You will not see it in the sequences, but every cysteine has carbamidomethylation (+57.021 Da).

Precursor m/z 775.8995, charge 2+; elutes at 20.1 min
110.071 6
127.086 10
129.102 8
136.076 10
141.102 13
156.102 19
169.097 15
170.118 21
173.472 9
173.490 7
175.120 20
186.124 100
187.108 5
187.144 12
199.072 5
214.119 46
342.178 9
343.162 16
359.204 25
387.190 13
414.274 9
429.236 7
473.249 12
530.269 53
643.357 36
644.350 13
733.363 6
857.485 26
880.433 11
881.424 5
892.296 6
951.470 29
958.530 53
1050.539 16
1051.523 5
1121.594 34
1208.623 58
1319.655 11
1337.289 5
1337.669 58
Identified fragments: {"immonium Y": 136.076, "y1": 175.120, "a2": 186.124, "b2": 214.119, "y3-NH3": 342.178, "b3": 343.162, "y3": 359.204, "y4": 473.249, "y5": 530.269, "y6": 643.357, "y7": 857.485, "y8": 958.530, "y9": 1121.594, "y10": 1208.623, "y11-H2O": 1319.655, "y11": 1337.669}
Proposed sequence: NVESYTK[+86.0368]LGNPSR
ID confidence: 0.90
Molecular formula: C66H107N19O24
Bonds covered: 10 of 12

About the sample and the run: Species: Mus musculus. The protease used was trypsin. The instrument was Q Exactive Plus, and the fragmentation method was HCD.